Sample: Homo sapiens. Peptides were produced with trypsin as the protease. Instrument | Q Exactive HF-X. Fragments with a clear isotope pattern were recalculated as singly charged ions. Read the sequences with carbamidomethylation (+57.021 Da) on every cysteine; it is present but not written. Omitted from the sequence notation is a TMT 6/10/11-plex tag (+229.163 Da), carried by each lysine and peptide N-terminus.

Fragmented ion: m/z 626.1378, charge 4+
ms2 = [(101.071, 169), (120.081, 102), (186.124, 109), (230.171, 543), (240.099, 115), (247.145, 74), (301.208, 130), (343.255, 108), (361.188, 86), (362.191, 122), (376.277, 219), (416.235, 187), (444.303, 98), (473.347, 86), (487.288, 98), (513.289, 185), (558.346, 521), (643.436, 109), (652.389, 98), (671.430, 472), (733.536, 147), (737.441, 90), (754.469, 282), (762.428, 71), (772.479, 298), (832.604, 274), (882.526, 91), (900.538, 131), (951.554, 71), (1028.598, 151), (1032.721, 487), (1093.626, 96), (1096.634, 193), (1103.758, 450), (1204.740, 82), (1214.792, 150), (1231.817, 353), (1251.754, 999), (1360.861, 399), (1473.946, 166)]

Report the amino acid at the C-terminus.
It is lysine (K).

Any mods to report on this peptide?
No, none to report.

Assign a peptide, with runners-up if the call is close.
ITNLTQQLEQASIVKK (secure)

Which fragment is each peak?
101.071 [immonium Q], 230.171 [intact tag], 343.255 [b1], 376.277 [y1], 444.303 [b2], 473.347 [y4²⁺], 558.346 [b3], 643.436 [a4], 671.430 [b4], 733.536 [y2], 754.469 [b5-H2O], 772.479 [b5], 832.604 [y3], 882.526 [b6-H2O], 900.538 [b6], 1028.598 [b7], 1032.721 [y5], 1103.758 [y6], 1214.792 [y7-NH3], 1231.817 [y7], 1360.861 [y8], 1473.946 [y9]

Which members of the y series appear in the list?
y1, y2, y3, y4, y5, y6, y7, y8 and y9.

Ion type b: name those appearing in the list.
b1, b2, b3, b4, b5, b6 and b7.

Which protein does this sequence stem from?
Desmoplakin (DSP, P15924), residues 1612 to 1627.